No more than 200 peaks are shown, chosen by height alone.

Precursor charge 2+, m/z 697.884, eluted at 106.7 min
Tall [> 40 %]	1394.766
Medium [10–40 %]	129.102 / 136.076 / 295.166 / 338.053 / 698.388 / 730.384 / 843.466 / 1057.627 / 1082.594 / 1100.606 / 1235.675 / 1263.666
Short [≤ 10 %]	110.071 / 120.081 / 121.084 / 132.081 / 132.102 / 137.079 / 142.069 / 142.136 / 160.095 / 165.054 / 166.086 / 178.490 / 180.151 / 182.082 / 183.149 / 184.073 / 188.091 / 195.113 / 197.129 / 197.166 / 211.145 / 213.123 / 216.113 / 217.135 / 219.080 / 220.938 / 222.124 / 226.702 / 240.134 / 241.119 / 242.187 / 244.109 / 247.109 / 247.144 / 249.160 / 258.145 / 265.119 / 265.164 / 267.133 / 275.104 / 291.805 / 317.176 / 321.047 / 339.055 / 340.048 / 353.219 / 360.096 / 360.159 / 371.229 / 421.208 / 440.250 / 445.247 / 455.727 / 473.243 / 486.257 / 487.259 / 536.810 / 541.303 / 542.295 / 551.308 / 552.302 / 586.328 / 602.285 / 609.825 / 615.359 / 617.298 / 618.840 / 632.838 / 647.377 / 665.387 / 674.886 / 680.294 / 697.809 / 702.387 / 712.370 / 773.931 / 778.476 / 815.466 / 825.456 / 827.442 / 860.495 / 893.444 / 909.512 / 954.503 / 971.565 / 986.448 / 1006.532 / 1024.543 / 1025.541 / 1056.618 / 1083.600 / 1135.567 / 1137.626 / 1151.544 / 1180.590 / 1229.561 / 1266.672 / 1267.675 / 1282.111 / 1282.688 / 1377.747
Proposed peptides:
1. KEIDMLLKEYL | near certain, 99%
Mods: none | Chemical formula: C64H107N13O19S | Calculated mass: 1393.7527 Da | Explained intensity: 59% | Bonds covered: 10 of 10 | Protein: Programmed cell death protein 4 (PDCD4, Q53EL6) | Protein positions: 329-339
Annotation:
parent: 1394.766
b7: 843.466
b9: 1100.606
b10: 1263.666
imm Y: 136.076
y2: 295.166
a10: 1235.675
b9-H2O: 1082.594
b6: 730.384
b2-H2O: 240.134
y4: 552.302
y9: 1137.626
b8: 971.565
b4: 486.257
b3: 371.229
y10: 1266.672
y5: 665.387
y8: 1024.543
b5: 617.298
b7-H2O: 825.456
y1: 132.102
int(IDM): 360.159
int(IDML): 473.243
y8-H2O: 1006.532
int(KEY): 421.208
a6: 702.387
y6: 778.476
b3-H2O: 353.219
b2-NH3: 241.119
y5-H2O: 647.377
b2: 258.145
b6-H2O: 712.370
b9-H2O 13C: 1083.600
y7: 909.512
b9-NH3 2+: 542.295
int(LK): 242.187
y10 13C: 1267.675
y8 13C: 1025.541
imm Y 13C: 137.079
b4 13C: 487.259

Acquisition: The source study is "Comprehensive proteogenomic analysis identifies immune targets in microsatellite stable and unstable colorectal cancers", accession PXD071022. Sample source (organism): Homo sapiens. Recorded for this sample: material: primary tumor tissue (large intestine); clinical group: colorectal adenocarcinoma; extract: HLA class I peptides (W6/32 immunoprecipitation). These are peptides measured without any protease digest. Instrument for these spectra: Orbitrap Ascend.